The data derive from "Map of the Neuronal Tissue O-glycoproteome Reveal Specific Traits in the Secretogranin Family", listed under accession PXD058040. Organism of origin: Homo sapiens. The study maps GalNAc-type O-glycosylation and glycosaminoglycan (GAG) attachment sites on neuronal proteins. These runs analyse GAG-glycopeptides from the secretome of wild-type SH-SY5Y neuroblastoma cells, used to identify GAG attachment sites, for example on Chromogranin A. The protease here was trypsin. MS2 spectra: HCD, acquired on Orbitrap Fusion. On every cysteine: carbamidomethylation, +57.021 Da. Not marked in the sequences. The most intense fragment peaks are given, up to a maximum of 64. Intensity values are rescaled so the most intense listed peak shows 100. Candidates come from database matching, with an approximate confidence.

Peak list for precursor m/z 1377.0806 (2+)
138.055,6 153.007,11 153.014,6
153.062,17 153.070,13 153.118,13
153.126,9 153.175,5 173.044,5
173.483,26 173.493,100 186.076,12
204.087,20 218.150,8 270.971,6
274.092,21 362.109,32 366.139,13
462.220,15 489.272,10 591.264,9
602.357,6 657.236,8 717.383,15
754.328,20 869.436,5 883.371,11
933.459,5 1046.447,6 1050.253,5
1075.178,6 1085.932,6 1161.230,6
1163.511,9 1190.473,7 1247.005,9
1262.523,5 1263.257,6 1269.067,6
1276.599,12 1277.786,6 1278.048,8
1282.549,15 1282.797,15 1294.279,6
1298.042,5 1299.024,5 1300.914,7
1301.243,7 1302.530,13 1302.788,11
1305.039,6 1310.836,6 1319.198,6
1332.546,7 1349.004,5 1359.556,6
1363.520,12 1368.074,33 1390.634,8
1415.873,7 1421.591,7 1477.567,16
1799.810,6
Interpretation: IFLDLDTDDDLNSDDYEYEDEAK (very strong, 99%)
PTMs: none
Chemical formula: C118H169N25O51
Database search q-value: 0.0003
From protein: Ubiquitin carboxyl-terminal hydrolase 13 (USP13, Q92995)
Protein's organism: Homo sapiens
Stretches of unproven order: I1-F2, T7-D8, S13-Y16, D20-E21, A22-K23
Assigned peaks:
| m/z | ion |
|---|---|
| 218.150 | y2 |
| 462.220 | y4 |
| 591.264 | y5 |
| 754.328 | y6 |
| 883.371 | y7 |
| 1363.520 | y11 |
| 1477.567 | y12 |
| 1190.473 | y20++ |
| 1247.005 | y21++ |
| 489.272 | b4 |
| 602.357 | b5 |
| 717.383 | b6 |
| 933.459 | b8 |
| 1163.511 | b10 |
| 1276.599 | b11 |
| 1390.634 | b12 |
| 1368.074 | prec-H2O++ |